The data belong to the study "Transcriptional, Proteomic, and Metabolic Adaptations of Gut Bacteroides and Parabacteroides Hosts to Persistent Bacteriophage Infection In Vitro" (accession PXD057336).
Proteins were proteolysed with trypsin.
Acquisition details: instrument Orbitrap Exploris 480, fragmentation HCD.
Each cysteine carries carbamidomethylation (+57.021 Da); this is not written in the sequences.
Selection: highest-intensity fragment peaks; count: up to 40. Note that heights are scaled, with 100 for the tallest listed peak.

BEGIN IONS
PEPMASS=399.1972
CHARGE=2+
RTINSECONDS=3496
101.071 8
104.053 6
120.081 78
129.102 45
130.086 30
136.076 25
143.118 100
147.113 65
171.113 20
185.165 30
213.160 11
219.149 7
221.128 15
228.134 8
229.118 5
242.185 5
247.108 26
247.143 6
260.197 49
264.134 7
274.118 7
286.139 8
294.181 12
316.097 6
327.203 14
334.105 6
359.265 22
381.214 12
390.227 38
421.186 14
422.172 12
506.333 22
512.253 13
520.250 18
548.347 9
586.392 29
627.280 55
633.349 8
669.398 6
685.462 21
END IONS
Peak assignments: 143.118 a2+, 120.081 imm(F), 147.113 y1+, 627.280 y5+, 129.102 y1-H2O+, 130.086 y1-NH3+, 171.113 b2+, 512.253 y4+, 381.214 y3+, 294.181 y2+, 286.139 b3+, 104.053 imm(M), 316.097 internal DMS-H2O, 334.105 internal DMS, 229.118 internal LD
Matches:
* GLDMSFK (0.99)
Modifications: none
Formula: C35H56N8O11S
Theoretical neutral mass: 796.3789 Da
Mass error: +1.2 ppm
Share of listed intensity explained: 53%